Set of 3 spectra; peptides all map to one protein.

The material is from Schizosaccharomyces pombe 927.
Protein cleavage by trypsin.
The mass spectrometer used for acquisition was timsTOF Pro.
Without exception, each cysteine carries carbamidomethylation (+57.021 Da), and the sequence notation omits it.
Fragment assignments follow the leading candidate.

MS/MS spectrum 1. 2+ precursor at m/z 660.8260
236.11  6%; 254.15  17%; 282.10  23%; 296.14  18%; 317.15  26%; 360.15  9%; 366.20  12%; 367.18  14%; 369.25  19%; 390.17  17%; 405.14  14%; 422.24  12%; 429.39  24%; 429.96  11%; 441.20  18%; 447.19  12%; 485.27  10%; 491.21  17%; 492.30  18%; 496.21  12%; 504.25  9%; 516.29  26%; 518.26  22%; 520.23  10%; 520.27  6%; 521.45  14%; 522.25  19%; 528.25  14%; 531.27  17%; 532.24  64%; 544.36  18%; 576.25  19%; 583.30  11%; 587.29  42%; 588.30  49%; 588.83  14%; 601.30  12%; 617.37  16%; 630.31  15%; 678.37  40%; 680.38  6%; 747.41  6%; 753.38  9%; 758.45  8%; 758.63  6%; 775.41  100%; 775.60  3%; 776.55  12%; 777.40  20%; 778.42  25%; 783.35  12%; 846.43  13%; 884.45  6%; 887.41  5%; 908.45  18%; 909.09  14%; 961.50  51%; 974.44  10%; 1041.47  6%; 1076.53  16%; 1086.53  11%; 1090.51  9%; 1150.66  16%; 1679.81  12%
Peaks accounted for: y(4) (522.25), y(7) +PGV (775.41), y(9) +SV (961.50), y(10) +D (1076.53), y(11) 2+ +P (587.29), b(3) +FPD (360.15), b(4) +S (447.19), y(4)-H2O (504.25), b(5)-H2O (528.25), int VPG (254.15), int PGVDY (532.24)
Putative peptide: FPDSVPGVDYPK [high, 99%]

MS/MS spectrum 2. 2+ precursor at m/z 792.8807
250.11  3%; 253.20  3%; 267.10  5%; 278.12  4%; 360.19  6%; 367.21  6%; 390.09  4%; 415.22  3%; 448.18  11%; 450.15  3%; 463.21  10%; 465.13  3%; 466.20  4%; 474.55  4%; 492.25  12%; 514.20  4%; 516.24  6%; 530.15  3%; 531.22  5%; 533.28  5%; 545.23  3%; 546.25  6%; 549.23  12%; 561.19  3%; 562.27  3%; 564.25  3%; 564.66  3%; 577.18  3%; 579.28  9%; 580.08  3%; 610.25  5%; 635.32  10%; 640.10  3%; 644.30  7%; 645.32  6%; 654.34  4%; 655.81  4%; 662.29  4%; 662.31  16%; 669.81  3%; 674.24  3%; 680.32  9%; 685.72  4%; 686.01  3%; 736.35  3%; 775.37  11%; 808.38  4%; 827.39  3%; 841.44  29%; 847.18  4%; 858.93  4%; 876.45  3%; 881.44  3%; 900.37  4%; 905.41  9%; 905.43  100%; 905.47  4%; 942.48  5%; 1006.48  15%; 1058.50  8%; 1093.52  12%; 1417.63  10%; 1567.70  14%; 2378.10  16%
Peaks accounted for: y(4) (463.21), y(5) +M[Oxidation] (610.25), y(7) +VV (808.38), y(8) +P (905.43), y(9) +T (1006.48), y(10) +S (1093.52), b(4) (492.25), b(5) +S (579.28), b(6) +T (680.32), b(8) +PV (876.45), y(5)-CH4SO (546.25), y(6)-CH4SO (645.32), y(8)-CH4SO (841.44), y(9)-CH4SO (942.48), b(3)-H2O (360.19), b(6)-H2O (662.31), int YN (278.12), int TYNS (466.20)
Putative peptide: ITYNSTPVVM[Oxidation]GACR [high, 99%]

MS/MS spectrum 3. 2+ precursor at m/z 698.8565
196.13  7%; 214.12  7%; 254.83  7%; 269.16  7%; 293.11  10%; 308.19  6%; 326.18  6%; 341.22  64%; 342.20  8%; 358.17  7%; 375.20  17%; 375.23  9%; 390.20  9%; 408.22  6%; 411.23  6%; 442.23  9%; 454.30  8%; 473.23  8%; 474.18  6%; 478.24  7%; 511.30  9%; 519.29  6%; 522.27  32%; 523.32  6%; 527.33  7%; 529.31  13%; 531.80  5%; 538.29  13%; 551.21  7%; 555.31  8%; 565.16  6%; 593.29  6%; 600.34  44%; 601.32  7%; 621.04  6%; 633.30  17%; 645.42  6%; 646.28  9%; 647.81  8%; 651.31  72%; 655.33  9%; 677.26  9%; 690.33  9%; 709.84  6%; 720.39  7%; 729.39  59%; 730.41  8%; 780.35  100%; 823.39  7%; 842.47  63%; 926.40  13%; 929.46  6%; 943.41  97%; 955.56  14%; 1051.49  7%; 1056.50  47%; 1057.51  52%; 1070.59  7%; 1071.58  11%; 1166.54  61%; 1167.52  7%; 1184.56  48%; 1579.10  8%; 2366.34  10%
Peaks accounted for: y(3) +AER (375.20), y(4) +F (522.27), y(5) +E (651.31), y(6) +E (780.35), y(7) +Y (943.41), y(8) +L (1056.50), y(9) +Q (1184.56), b(3) +LVQ (341.22), b(4) +L (454.30), y(3)-NH3 (358.17), y(5)-H2O (633.30), y(9)-H2O (1166.54), y(9)-NH3 (1167.52), b(5)-NH3 (600.34), b(6)-NH3 (729.39), int YE (293.11), y(8) isotope (1057.51)
Putative peptide: LVQLYEEFAER [high, 99%]

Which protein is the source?
Probable acid phosphatase SPBC4.06 (SPBC4.06, Q9USS6).

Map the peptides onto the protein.
FPDSVPGVDYPK (11-22), LVQLYEEFAER (198-208), ITYNSTPVVMGACR (412-425).

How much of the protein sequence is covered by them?
Of 462 residues, they cover 37 (8%).